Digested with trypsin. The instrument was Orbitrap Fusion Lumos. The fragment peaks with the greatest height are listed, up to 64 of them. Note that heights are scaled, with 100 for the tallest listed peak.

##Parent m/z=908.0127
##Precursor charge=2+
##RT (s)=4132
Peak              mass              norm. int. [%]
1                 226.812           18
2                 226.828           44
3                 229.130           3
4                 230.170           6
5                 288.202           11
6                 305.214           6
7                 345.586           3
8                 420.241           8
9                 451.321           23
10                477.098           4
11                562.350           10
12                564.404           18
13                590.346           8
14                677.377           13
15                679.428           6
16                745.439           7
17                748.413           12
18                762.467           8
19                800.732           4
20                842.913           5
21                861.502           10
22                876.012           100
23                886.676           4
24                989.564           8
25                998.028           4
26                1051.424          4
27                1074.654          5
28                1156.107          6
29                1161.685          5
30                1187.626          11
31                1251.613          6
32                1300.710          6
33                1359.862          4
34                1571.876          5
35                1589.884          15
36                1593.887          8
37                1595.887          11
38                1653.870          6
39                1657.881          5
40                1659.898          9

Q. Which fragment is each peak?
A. y1 at 451.321 | y2 at 564.404 | y3 at 679.428 | b1 at 420.241 | b3 at 590.346 | b4 at 677.377 | b5 at 748.413 | b6 at 861.502 | b7 at 989.564 | b9 at 1251.613 | y4-CH4SO at 762.467 | y7-CH4SO at 1074.654 | y8-CH4SO at 1161.685 | b9-CH4SO at 1187.626 | b10-CH4SO at 1300.710 | a3 at 562.350 | prec-CH4SO²⁺ at 876.012 | whole tag at 305.214

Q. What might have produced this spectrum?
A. (+304.21)-DGISALQM(+15.99)DIK(+304.21)
Est. probability: 99%

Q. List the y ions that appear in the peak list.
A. y1, y2 and y3.

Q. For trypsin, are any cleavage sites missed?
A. Zero.

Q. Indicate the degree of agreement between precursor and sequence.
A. Theoretical m/z 908.0125; mass error +0.2 ppm.

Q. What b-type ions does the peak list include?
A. b1, b3, b4, b5, b6, b7 and b9.